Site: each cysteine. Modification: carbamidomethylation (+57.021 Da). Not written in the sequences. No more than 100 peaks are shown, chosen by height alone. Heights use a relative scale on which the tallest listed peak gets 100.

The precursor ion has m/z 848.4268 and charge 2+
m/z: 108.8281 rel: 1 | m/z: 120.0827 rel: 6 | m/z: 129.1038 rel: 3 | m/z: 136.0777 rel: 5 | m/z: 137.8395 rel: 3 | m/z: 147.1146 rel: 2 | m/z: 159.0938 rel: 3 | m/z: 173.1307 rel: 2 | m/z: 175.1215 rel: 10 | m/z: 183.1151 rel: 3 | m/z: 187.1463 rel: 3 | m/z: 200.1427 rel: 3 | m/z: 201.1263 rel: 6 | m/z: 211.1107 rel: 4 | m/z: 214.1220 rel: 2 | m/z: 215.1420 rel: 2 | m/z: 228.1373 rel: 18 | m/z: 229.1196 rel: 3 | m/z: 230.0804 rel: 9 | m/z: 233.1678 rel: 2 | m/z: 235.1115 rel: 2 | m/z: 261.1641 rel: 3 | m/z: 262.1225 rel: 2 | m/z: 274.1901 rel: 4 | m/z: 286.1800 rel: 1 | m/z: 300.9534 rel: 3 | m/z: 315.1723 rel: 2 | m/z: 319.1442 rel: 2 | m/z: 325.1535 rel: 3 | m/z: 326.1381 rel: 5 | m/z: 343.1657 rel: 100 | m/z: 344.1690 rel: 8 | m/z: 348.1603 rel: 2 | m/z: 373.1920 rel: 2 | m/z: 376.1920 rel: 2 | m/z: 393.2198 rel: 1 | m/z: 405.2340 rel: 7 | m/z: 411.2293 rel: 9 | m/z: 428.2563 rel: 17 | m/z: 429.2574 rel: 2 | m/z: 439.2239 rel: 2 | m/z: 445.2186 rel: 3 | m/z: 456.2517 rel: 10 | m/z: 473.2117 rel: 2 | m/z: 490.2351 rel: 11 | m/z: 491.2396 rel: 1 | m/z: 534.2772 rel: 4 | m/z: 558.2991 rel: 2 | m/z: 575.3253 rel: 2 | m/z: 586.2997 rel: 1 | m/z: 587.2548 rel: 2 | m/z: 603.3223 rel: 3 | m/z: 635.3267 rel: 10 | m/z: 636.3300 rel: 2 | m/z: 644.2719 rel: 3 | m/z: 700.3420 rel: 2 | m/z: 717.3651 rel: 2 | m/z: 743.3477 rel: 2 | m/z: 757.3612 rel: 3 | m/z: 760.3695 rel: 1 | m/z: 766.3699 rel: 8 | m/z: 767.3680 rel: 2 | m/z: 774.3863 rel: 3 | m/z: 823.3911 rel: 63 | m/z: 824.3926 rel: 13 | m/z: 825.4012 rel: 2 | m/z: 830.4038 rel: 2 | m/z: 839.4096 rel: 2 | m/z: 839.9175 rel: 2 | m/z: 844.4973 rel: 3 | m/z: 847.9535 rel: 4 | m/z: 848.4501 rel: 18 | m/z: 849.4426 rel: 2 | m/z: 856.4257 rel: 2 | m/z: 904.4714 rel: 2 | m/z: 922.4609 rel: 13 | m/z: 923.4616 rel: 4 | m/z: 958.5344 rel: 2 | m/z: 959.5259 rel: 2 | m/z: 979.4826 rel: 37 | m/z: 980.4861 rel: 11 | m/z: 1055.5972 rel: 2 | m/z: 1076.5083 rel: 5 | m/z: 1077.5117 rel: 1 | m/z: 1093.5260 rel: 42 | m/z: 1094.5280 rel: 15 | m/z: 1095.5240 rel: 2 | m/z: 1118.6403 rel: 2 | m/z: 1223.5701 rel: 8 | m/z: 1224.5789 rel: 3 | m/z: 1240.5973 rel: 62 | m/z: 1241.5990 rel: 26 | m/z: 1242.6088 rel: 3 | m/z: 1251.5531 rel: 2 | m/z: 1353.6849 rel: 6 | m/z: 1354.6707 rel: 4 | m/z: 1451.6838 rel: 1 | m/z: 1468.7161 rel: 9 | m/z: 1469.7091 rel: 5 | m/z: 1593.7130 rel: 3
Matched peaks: 175.12 y1 +R, 274.19 y2 +V, 405.23 y3 +M, 534.28 y4 +E, 635.33 y5 +T, 766.37 y6 +M, 823.39 y7 +G, 922.46 y8 +V, 979.48 y9 +G, 1093.53 y10 +N, 1240.60 y11 +F, 1353.68 y12 +I, 1468.72 y13 +D, 228.14 b2 +IN, 343.17 b3 +D, 456.25 b4 +I, 603.32 b5 +F, 717.37 b6 +N, 774.39 b7 +G, 1076.51 y10-NH3, 1223.57 y11-NH3, 1451.68 y13-NH3, 211.11 b2-NH3, 325.15 b3-H2O, 326.14 b3-NH3, 439.22 b4-NH3, 586.30 b5-NH3, 700.34 b6-NH3, 757.36 b7-NH3, 856.43 b8-NH3, 200.14 a2, 315.17 a3, 428.26 a4, 575.33 a5, 201.13 int(DI-CO), 214.12 int(GVG), 229.12 int(DI), 230.08 int(ND), 233.17 int(IF-CO), 261.16 int(IF), 262.12 int(FN), 319.14 int(FNG), 376.19 int(DIF), 490.24 int(NDIF), 120.08 imm. F, 344.17 b3 M+1, 429.26 a4 M+1, 491.24 int(NDIF) M+1, 636.33 y5 M+1, 767.37 y6 M+1, 824.39 y7 M+1, 825.40 y7 M+2, 923.46 y8 M+1, 980.49 y9 M+1, 1077.51 y10-NH3 M+1, 1094.53 y10 M+1, 1095.52 y10 M+2, 1224.58 y11-NH3 M+1, 1241.60 y11 M+1, 1242.61 y11 M+2, 1469.71 y13 M+1
Best candidate: INDIFNGVGMTEMVR (high, 99%)
Modifications: none; Calculated mass: 1694.8120 Da; Precursor mass error: +15.9 ppm; Matched intensity: 85%; Cleavages seen: 13 of 14; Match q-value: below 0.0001; Observed mass: 1694.839 Da; Residues the ladder does not order: I1-N2

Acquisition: The sample: material: bacterial cells; medium: meat simulation medium; time: exponential growth phase. Protease for the digest: trypsin. These are HCD spectra acquired on Q Exactive HF-X.